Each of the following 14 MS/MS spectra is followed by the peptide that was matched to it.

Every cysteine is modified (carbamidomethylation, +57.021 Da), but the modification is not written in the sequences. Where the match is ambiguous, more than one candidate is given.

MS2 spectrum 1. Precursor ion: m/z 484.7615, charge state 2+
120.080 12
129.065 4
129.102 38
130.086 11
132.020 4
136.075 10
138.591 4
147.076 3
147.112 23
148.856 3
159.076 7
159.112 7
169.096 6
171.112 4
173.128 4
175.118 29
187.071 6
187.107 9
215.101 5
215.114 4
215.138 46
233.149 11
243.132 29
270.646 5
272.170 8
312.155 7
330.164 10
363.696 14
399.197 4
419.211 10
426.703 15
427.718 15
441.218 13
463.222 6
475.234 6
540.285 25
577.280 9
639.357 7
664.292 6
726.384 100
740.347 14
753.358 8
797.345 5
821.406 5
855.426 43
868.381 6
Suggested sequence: IESVVHER
Certainty: 0.99
Error: -0.3 ppm; Bonds covered: 6 of 7; Precursor neutral mass: 967.508 Da; Residues whose order the peaks leave open: H6-E7
Peak identities: int SV-CO 159.112, int SV-H2O 169.096, y1 175.118, int SV 187.107, a2 215.138, b2 243.132, y4++ 270.646, b3-H2O 312.155, b3 330.164, y6++ 363.696, y7-H2O++ 419.211, y3 441.218, y4 540.285, y5 639.357, y6 726.384, y7 855.426

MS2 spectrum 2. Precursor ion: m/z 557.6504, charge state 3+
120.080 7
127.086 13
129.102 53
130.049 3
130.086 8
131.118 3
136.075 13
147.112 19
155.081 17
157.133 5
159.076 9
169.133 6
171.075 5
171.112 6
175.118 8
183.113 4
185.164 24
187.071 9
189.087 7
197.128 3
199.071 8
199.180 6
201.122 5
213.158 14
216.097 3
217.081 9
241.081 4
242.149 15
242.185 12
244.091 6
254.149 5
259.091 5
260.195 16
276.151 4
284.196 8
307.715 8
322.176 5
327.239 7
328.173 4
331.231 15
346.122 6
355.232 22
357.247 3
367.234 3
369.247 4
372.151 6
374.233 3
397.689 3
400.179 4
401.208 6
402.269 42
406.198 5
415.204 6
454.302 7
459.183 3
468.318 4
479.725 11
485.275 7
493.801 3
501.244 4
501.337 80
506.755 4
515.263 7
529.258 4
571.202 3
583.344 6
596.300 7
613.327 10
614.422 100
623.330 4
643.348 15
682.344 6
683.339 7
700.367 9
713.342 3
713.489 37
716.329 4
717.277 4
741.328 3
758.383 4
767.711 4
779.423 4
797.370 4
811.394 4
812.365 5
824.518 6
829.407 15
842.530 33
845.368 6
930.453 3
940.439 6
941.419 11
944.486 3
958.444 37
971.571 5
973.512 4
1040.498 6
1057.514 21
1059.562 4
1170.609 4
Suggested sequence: LKNEQSEEVIVAAIK
Certainty: 0.99
Error: +2.6 ppm; Bonds covered: 13 of 14; Precursor neutral mass: 1669.929 Da; Residues whose order the peaks leave open: N3-E4
Peak identities: y1-H2O 129.102, y1-NH3 130.086, y1 147.112, int VA 171.112, int VI-CO 185.164, int SE-CO 189.087, int SE-H2O 199.071, int VI 213.158, int QS 216.097, int SE 217.081, int EE-H2O 241.081, int VAA 242.149, b2 242.185, int NE 244.091, int EE 259.091, y2 260.195, int IVA 284.196, y6++ 307.715, y3 331.231, int SEE 346.122, int IVAA 355.232, y7++ 357.247, int NEQ 372.151, y4 402.269, b7-H2O++ 406.198, b7++ 415.204, int NEQS 459.183, b8++ 479.725, b4 485.275, y5 501.337, b9++ 529.258, b5-NH3 596.300, b5 613.327, y6 614.422, b6-H2O 682.344, b6-NH3 683.339, y7 713.489, y14++ 779.423, b7-H2O 811.394, y8-H2O 824.518, b7 829.407, y8 842.530, a8 930.453, b8-H2O 940.439, b8-NH3 941.419, b8 958.444, y9 971.571, b9 1057.514

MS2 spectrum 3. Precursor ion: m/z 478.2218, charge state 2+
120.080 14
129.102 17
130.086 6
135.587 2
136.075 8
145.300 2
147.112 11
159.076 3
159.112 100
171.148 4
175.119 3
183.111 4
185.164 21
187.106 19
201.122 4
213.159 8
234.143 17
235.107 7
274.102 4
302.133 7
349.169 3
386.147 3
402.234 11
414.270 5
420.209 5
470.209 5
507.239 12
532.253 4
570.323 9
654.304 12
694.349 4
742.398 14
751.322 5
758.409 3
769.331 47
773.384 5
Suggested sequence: SVDFSADSK
Certainty: 0.99
Error: -0.4 ppm; Bonds covered: 7 of 8; Precursor neutral mass: 954.429 Da; Residues whose order the peaks leave open: S1-V2
Peak identities: imm. F 120.080, y1-H2O 129.102, y1-NH3 130.086, y1 147.112, int SA 159.076, a2 159.112, b2 187.106, y2 234.143, int FS 235.107, int SAD 274.102, b3 302.133, y3 349.169, y4 420.209, y5 507.239, y6 654.304, y7-H2O 751.322, y7 769.331

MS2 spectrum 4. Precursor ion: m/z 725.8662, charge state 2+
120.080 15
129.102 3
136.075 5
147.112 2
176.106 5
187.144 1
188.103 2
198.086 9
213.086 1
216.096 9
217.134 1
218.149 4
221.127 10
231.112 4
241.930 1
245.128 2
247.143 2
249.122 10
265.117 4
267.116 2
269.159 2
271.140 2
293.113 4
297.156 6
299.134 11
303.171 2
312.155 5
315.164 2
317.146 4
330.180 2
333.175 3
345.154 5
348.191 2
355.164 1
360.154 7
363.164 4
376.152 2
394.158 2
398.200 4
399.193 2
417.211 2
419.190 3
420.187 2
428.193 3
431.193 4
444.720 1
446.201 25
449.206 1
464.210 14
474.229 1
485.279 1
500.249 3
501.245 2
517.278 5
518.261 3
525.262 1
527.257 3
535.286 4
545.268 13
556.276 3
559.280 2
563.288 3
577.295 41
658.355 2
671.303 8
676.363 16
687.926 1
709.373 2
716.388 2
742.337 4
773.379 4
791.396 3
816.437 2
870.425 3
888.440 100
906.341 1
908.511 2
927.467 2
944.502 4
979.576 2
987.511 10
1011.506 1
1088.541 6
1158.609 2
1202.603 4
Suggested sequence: FTNTVPDVPFDAK
Certainty: 0.99
Error: +2.7 ppm; Bonds covered: 10 of 12; Precursor neutral mass: 1449.718 Da; Residues whose order the peaks leave open: F1-T2, P9-F10
Peak identities: imm. F 120.080, y1-H2O 129.102, y1 147.112, int TN-CO 188.103, int TN-H2O 198.086, int PD 213.086, int TN 216.096, int PF-CO 217.134, y2 218.149, a2 221.127, b2-H2O 231.112, int PF 245.128, b2 249.122, int TNT-H2O 299.134, int VPD 312.155, y3-H2O 315.164, int TNT 317.146, y3 333.175, b3-H2O 345.154, int PFD 360.154, b3 363.164, int PFDA 431.193, y8++ 444.720, b4-H2O 446.201, b4 464.210, b5-H2O 545.268, int PDVPF 556.276, y5-H2O 559.280, y5 577.295, y6-H2O 658.355, int PDVPFD 671.303, y6 676.363, y7-H2O 773.379, y7 791.396, y8-H2O 870.425, y8 888.440, y9 987.511, y11 1202.603

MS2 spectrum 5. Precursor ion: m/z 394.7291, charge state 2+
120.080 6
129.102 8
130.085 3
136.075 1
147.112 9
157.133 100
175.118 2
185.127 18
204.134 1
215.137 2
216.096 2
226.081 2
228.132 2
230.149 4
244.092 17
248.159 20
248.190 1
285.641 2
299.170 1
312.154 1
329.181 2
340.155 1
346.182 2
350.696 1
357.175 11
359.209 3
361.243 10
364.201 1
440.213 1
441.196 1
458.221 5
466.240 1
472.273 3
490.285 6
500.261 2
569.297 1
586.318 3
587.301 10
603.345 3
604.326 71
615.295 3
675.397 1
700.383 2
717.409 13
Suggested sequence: ALNELTK
Certainty: 0.99
Error: -0.4 ppm; Bonds covered: 6 of 6; Precursor neutral mass: 787.444 Da; Residues whose order the peaks leave open: none
Peak identities: y1-H2O 129.102, y1-NH3 130.085, y1 147.112, a2 157.133, b2 185.127, int LT 215.137, int NE-CO 216.096, int NE-H2O 226.081, int LN 228.132, y2-H2O 230.149, int NE 244.092, y2 248.159, b3 299.170, y6-NH3++ 350.696, int LNE 357.175, y6++ 359.209, y3 361.243, int NELT 458.221, y4-H2O 472.273, y4 490.285, y5-H2O 586.318, y5-NH3 587.301, y5 604.326, y6-NH3 700.383, y6 717.409

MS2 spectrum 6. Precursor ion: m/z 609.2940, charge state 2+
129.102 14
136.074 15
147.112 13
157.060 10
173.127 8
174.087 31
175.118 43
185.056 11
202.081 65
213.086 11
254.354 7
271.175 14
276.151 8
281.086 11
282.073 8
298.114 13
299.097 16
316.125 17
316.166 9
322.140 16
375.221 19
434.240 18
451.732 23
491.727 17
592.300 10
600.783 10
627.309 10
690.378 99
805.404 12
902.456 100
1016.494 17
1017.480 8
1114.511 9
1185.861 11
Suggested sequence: NSNPDPAFVEK
Certainty: 0.99
Error: +0.8 ppm; Bonds covered: 7 of 10; Precursor neutral mass: 1216.573 Da; Residues whose order the peaks leave open: N1-S2, P6-F8
Peak identities: y1-H2O 129.102, y1 147.112, a2 174.087, b2-NH3 185.056, b2 202.081, int PD 213.086, y2 276.151, b3-H2O 298.114, b3-NH3 299.097, b3 316.125, int PAF 316.166, y3 375.221, y8++ 451.732, int PDPAFV 627.309, y6 690.378, y7 805.404, y8 902.456, y9 1016.494

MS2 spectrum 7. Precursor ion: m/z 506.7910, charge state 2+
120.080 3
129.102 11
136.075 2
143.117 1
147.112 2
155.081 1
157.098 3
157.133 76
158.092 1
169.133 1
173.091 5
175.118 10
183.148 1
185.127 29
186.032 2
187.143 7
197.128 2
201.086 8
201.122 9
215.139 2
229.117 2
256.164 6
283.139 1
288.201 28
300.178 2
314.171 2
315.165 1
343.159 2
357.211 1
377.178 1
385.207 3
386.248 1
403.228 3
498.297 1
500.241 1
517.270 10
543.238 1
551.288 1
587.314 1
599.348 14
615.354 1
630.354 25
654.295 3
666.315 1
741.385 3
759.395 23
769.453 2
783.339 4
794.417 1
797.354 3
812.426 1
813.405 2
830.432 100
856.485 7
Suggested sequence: GVSGLPVVER
Certainty: 0.90
Error: -3.8 ppm; Bonds covered: 5 of 9; Precursor neutral mass: 1011.567 Da; Residues whose order the peaks leave open: G1-V2, G4-L5, P6-V7, V8-E9
Peak identities: a2 129.102, b2 157.098, y1-NH3 158.092, y1 175.118, b4-H2O 283.139, y5++ 300.178, y3 403.228, y5 599.348, y7 769.453, y8 856.485

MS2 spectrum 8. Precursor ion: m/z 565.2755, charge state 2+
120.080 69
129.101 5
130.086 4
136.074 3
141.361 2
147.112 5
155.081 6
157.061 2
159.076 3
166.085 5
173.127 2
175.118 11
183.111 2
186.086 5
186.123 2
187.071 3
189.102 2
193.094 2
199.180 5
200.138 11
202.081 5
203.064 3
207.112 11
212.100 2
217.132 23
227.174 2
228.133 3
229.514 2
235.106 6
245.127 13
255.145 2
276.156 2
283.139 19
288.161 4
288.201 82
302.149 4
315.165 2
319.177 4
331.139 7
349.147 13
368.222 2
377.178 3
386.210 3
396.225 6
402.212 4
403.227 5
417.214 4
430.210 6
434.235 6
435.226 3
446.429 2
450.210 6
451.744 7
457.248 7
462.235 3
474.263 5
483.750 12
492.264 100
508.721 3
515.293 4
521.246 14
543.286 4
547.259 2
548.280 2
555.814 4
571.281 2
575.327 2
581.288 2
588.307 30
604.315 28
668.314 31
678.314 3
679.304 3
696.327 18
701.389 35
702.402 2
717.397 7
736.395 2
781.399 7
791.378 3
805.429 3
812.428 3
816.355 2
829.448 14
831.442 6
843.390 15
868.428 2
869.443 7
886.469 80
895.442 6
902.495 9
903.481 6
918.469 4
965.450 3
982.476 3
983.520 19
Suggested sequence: FSNIFAQM(ox)R
Certainty: 0.99
Error: -1.9 ppm; Bonds covered: 7 of 8; Precursor neutral mass: 1128.536 Da; Residues whose order the peaks leave open: Q7-M8
Peak identities: imm. F 120.080, y1 175.118, a2 207.112, b2 235.106, int SNI 315.165, b3-H2O 331.139, b3 349.147, y3-CH4SO 386.210, a4 434.235, y3 450.210, y4-CH4SO 457.248, b4 462.235, y4 521.246, y5-CH4SO 604.315, y5 668.314, y6-CH4SO 717.397, y6 781.399, y7-CH4SO 831.442, y7 895.442, y8-CH4SO 918.469, y8-NH3 965.450, y8 982.476

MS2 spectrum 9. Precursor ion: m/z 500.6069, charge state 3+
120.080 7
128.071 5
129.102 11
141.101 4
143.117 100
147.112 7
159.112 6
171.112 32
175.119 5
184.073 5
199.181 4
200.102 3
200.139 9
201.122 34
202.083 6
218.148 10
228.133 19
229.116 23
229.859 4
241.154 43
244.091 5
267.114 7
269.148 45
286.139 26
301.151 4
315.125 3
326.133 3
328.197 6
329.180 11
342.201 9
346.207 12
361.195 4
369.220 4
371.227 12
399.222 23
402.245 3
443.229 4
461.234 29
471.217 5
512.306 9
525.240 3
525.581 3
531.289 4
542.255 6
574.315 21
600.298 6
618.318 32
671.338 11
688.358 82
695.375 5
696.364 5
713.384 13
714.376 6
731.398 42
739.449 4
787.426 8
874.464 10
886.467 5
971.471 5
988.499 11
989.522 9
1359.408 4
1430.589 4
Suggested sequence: AVDIINSVNLDQAK
Certainty: 0.99
Error: -0.2 ppm; Bonds covered: 12 of 13; Precursor neutral mass: 1498.799 Da; Residues whose order the peaks leave open: A1-V2
Peak identities: y1-H2O 129.102, a2 143.117, y1 147.112, b2 171.112, int NS-H2O 184.073, int QA 200.102, y2-H2O 200.139, y2-NH3 201.122, int NS 202.083, y2 218.148, int IN 228.133, int DI 229.116, int DQ 244.091, b3 286.139, int NSV 301.151, y3-H2O 328.197, y3-NH3 329.180, int DII 342.201, y3 346.207, a4 371.227, b4 399.222, y4 461.234, int NLDQ 471.217, b5 512.306, y5 574.315, y6-NH3 671.338, y6 688.358, b7-H2O 695.375, b7 713.384, y7 787.426, y8 874.464, y9-NH3 971.471, y9 988.499

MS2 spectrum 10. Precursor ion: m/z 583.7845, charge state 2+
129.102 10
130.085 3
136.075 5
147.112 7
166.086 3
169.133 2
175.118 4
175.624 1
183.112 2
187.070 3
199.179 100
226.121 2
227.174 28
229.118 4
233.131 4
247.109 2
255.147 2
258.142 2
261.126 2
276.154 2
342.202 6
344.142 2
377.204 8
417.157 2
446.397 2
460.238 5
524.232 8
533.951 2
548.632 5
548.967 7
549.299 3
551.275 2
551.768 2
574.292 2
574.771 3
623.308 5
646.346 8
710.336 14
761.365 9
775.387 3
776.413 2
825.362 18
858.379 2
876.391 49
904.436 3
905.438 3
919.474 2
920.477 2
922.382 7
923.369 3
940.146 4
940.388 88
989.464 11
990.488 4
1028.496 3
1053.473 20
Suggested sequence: LLDDSVM(ox)TEK
Certainty: 0.99
Error: +0.7 ppm; Bonds covered: 9 of 9; Precursor neutral mass: 1165.554 Da; Residues whose order the peaks leave open: none
Peak identities: y1-H2O 129.102, y1-NH3 130.085, y1 147.112, a2 199.179, b2 227.174, int LD 229.118, int VM(ox) 247.109, y2-H2O 258.142, y2 276.154, b3 342.202, int LDD 344.142, y3 377.204, int DDSV 417.157, y4-CH4SO 460.238, y4 524.232, prec-H2O++ 574.771, y5 623.308, y6 710.336, y7-CH4SO 761.365, y7 825.362, y8-CH4SO 876.391, y8-H2O 922.382, y8-NH3 923.369, y8 940.388, y9 1053.473

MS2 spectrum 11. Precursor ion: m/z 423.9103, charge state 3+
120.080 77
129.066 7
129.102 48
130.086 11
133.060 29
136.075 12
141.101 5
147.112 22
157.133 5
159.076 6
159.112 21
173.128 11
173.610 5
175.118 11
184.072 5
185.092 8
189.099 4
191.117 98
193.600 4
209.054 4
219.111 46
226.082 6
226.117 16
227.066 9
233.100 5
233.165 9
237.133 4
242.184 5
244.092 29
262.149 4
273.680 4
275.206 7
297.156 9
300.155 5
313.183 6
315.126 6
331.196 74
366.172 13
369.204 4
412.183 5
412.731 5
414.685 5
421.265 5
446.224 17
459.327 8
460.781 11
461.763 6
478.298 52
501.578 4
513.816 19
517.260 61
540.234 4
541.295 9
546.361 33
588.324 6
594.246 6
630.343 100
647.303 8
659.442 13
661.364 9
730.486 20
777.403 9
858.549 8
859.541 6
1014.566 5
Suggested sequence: DQAPQAISALKK
Certainty: 0.99
Error: +0.2 ppm; Bonds covered: 9 of 11; Precursor neutral mass: 1268.709 Da; Residues whose order the peaks leave open: D1-Q2, A9-L10
Peak identities: y1-H2O 129.102, y1-NH3 130.086, y1 147.112, b2-H2O 226.082, b2-NH3 227.066, b2 244.092, y5++ 273.680, y2 275.206, int QAP 297.156, int QAI 313.183, b3 315.126, b4 412.183, y8-NH3++ 421.265, y4 459.327, y9++ 478.298, y10++ 513.816, b5 540.234, y5 546.361, b6-NH3 594.246, y6 659.442, y7 730.486, y8 858.549

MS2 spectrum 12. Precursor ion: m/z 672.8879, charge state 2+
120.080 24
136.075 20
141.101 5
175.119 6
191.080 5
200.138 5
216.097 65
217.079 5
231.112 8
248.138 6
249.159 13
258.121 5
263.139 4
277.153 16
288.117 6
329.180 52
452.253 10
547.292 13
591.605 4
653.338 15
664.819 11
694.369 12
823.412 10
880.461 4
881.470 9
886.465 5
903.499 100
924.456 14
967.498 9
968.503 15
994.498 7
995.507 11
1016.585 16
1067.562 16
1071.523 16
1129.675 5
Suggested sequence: TNLLPYLQNLR
Certainty: 0.90
Error: +3.8 ppm; Bonds covered: 4 of 10; Precursor neutral mass: 1343.761 Da; Residues whose order the peaks leave open: T1-N2, P5-L10
Peak identities: imm. Y 136.075, y1 175.119, b2 216.097, int YL-CO 249.159, int YL 277.153, b3 329.180, y7++ 452.253, y7-NH3 886.465, y7 903.499, y8 1016.585, y9 1129.675

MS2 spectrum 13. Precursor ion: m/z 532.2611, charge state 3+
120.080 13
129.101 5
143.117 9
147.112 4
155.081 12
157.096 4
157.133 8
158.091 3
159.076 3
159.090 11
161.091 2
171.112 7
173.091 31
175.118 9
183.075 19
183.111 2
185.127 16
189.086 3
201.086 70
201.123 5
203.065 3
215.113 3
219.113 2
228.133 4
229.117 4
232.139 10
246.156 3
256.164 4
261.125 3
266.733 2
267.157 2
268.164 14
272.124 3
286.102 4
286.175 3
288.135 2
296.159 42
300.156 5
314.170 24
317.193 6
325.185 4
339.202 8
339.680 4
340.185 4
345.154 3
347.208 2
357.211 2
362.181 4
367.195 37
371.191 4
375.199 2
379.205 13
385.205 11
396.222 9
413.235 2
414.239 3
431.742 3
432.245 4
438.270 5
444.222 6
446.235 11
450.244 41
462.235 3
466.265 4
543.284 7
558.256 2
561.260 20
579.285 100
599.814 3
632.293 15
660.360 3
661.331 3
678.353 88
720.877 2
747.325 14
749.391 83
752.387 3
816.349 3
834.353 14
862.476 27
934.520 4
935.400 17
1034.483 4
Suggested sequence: VGAFSVVTSDADEAAR
Certainty: 0.99
Error: -1.2 ppm; Bonds covered: 14 of 15; Precursor neutral mass: 1593.761 Da; Residues whose order the peaks leave open: V1-G2
Peak identities: imm. F 120.080, a2 129.101, b2 157.096, y1-NH3 158.091, y1 175.118, b3 228.133, y2 246.156, y3 317.193, a4 347.208, b4 375.199, b5-H2O 444.222, y4 446.235, b5 462.235, b6-H2O 543.284, y5 561.260, y6 632.293, b7 660.360, y7 747.325, y8-H2O 816.349, y8 834.353, y9 935.400, y10 1034.483

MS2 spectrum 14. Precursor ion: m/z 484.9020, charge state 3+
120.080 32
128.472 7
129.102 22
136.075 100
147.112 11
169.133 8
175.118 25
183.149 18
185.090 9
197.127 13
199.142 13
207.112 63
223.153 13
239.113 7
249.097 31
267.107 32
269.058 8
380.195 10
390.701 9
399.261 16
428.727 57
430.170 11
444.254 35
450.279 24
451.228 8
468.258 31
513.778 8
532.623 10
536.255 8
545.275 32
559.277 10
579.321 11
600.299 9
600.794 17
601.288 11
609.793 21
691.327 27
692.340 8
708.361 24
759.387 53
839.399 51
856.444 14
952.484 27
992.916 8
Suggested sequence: AYEHIMEEFRK
Certainty: 0.99
Error: -1.8 ppm; Bonds covered: 9 of 10; Precursor neutral mass: 1451.684 Da; Residues whose order the peaks leave open: F9-R10
Peak identities: imm. F 120.080, y1-H2O 129.102, imm. Y 136.075, y1 147.112, a2 207.112, int EH-CO 239.113, int EH-H2O 249.097, int EH 267.107, int YEH 430.170, y3 450.279, y8++ 545.275, y4 579.321, y9-H2O++ 600.794, y9-NH3++ 601.288, y9++ 609.793, y10++ 691.327, y5 708.361, y6 839.399, y7 952.484

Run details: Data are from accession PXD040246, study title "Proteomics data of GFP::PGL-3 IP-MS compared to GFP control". Sampled organism(s): Caenorhabditis elegans. Experimental condition: material: embryos; treatment: heat stress (26 °C); extract: GFP-Trap immunoprecipitation. Protein digestion was performed with trypsin. Spectra were acquired by HCD fragmentation; the instrument was Orbitrap Exploris 480.